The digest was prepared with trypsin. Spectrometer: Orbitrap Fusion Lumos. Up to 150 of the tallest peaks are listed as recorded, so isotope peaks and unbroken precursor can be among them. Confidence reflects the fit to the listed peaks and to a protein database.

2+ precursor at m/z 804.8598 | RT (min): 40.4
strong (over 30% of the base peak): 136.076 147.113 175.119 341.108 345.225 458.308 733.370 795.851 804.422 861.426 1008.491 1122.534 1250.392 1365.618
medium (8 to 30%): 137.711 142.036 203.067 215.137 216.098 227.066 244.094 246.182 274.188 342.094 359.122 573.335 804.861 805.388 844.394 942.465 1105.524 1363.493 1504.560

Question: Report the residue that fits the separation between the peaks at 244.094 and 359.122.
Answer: Gap 115.028: aspartate (D), residue mass 115.027.

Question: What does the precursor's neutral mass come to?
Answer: It comes to 1607.705 Da, via (m/z − 1.00728) × 2.

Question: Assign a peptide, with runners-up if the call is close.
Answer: QDDQNFQC(cam)DLAVR - 99%

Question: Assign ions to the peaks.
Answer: 175.119 y1, 274.188 y2, 345.225 y3, 458.308 y4, 573.335 y5, 733.370 y6, 861.426 y7, 1008.491 y8, 1122.534 y9, 1365.618 y11, 244.094 b2, 359.122 b3, 844.394 y7-NH3, 1105.524 y9-NH3, 227.066 b2-NH3, 341.108 b3-H2O, 342.094 b3-NH3, 216.098 a2, 795.851 prec-H2O^2, 804.861 prec^2

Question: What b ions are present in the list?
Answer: b2 and b3.

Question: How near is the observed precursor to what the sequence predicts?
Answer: Calculated m/z: 804.8572; error: +3.2 ppm.

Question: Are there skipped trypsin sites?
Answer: Count: 0.